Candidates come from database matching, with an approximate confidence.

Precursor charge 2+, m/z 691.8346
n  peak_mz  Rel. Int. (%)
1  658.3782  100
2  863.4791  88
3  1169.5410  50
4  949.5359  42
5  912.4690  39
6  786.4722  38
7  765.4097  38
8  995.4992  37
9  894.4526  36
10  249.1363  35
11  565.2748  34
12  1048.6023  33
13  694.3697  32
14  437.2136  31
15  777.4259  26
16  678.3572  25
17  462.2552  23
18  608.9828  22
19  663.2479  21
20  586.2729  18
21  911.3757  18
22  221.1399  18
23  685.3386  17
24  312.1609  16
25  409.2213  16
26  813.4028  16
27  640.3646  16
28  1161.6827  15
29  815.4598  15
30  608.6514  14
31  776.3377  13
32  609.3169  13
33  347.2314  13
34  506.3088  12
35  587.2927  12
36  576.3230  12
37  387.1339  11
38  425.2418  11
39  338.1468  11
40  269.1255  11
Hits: {"NVC[+71.0371]TEAGMFAIR": "very high"}
Mods: propionamide on C3 | Calculated monoisotopic mass: 1381.6482 Da | Precursor error: +4.6 ppm | Share of listed intensity explained: 20% | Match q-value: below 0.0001 | Source protein: 26S proteasome regulatory subunit 10B (PSMC6, P62333) | Species: Homo sapiens | Order taken from the database: N1-V2, G7-M8, F9-R12
Peak identities:
506.3088: y4
694.3697: y6
765.4097: y7
894.4526: y8
995.4992: y9
1169.5410: y10

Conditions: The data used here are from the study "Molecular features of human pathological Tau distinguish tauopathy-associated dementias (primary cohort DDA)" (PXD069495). The sample is from Homo sapiens. Conditions of this sample: material: cerebral cortex; clinical group: Alzheimer disease; extract: sarkosyl-insoluble fraction. The protease used was trypsin. The spectra were recorded on timsTOF Pro.